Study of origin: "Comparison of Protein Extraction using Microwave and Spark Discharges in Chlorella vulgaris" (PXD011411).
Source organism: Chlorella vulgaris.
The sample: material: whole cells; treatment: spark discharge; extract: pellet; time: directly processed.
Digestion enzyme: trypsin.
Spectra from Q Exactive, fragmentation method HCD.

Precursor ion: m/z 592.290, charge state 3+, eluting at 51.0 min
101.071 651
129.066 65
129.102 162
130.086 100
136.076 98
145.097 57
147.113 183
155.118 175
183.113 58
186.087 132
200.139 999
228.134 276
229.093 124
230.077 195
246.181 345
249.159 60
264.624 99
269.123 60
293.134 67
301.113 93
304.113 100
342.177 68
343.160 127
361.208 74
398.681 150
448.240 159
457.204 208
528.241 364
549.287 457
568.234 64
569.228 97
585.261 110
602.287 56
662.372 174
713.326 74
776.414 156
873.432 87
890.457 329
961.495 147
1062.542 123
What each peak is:
y(1)	147.113
y(2)	246.181
y(3)	361.208
y(4)	448.240
y(5)	549.287
y(6)	662.372
y(7)	776.414
y(8)	890.457
y(9)	961.495
y(10)	1062.542
b(1)	129.066
b(2)	228.134
b(3)	343.160
b(4)	457.204
b(5)	528.241
b(6)	585.261
b(7)	713.326
y(1)-H2O	129.102
y(1)-NH3	130.086
y(8)-NH3	873.432
b(6)-NH3	568.234
a(1)	101.071
a(2)	200.139
internal NA	186.087
internal NN	229.093
internal DN	230.077
internal DNA	301.113
internal TSD	304.113
internal NNI	342.177
Sequence: (+57.02)-AVDNAGQTANNITSDVK
ID confidence: highly likely, 90%
Chemical formula: C71H119N23O30 | Calculated mass: 1773.8493 Da | Explained intensity: 86% | Bond coverage: 16 of 16 | From protein: Antifreeze protein (D9Q98_007846, A0A9D4THN4) | Residues: 249-265 | Species: Chlorella vulgaris | Observed mass: 1773.848 Da | Order taken from the database: none